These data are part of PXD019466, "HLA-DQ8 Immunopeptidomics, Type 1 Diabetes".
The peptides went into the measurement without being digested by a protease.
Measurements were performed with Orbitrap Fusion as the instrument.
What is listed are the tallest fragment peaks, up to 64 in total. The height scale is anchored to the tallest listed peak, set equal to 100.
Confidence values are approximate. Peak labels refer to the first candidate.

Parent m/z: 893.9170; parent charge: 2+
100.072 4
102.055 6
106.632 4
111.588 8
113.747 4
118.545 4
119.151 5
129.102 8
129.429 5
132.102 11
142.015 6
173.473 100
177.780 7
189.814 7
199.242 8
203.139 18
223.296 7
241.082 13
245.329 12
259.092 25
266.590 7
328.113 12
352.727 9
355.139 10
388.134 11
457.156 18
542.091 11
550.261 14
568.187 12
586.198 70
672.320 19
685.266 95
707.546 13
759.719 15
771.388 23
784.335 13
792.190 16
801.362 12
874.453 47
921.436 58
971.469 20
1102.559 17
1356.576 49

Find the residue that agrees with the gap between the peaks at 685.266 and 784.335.
The spacing comes out at 99.069. That corresponds to valine (V), residue mass 99.068.

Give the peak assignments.
  132.10 y1
  203.14 y2
  874.45 y8
  1102.56 y10
  328.11 b3
  457.16 b4
  586.20 b5
  685.27 b6
  784.34 b7
  1356.58 b12
  568.19 b5-H2O
  241.08 int EE-H2O
  259.09 int EE
  388.13 int EEE
  102.06 immonium E

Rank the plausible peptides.
  (pyro)-QSEEEVVEGEKEVEAL (0.98)

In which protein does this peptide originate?
BCL2/adenovirus E1B 19 kDa protein-interacting protein 3-like (BNIP3L, O60238), residues 119 to 134.

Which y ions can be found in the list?
y1, y2, y8 and y10.

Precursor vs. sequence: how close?
From the calculated m/z, 893.9151, an error of +2.1 ppm follows.

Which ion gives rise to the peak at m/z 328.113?
The peak at m/z 328.113 is the ion b3, which here means the first 3 residues (QSE), charge 1+.